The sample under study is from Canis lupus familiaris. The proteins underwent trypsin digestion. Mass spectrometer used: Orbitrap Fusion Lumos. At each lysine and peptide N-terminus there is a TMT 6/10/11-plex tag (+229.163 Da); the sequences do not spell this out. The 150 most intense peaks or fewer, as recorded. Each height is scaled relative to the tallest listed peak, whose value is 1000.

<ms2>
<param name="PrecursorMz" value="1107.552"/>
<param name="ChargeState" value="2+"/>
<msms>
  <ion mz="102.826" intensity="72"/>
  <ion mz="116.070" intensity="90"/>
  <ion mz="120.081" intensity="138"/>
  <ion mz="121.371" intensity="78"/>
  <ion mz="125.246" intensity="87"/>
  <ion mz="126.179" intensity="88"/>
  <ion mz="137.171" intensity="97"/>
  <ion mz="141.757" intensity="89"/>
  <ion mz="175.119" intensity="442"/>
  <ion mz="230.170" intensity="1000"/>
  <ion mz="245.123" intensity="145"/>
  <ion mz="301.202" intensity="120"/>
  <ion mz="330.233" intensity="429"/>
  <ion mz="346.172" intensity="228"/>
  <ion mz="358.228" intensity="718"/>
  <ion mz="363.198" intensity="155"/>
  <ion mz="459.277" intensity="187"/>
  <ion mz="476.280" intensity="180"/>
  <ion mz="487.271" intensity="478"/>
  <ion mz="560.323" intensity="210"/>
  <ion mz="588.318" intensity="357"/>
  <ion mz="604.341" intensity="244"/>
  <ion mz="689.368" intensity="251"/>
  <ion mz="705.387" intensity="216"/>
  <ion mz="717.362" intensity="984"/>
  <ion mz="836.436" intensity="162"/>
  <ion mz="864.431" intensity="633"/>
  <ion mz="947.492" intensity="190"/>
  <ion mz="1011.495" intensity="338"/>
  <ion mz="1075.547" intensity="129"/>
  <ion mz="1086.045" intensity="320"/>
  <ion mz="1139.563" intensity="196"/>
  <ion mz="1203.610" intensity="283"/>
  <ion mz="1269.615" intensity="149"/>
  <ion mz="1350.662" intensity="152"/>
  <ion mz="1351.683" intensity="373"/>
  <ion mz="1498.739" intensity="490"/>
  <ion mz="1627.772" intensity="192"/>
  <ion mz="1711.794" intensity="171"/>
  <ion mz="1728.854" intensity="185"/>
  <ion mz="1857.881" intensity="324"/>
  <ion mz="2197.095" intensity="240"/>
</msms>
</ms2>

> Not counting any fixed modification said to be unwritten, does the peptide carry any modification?
Negative.

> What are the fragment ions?
120.081 imm(F) | 175.119 y(1) | 230.170 tag ion | 245.123 y(2)-NH3 | 330.233 a(1) | 346.172 y(3)-NH3 | 358.228 b(1) | 363.198 y(3) | 459.277 a(2) | 476.280 y(4) | 487.271 b(2) | 560.323 a(3) | 588.318 b(3) | 604.341 y(6) | 689.368 a(4) | 705.387 y(7) | 717.362 b(4) | 836.436 a(5) | 864.431 b(5) | 947.492 y(9) | 1011.495 b(6) | 1075.547 y(10) | 1139.563 b(7) | 1203.610 y(11) | 1350.662 y(12)

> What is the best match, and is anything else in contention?
QETEFFQQNQTGAITSR, probability 0.99

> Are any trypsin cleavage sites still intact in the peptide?
No.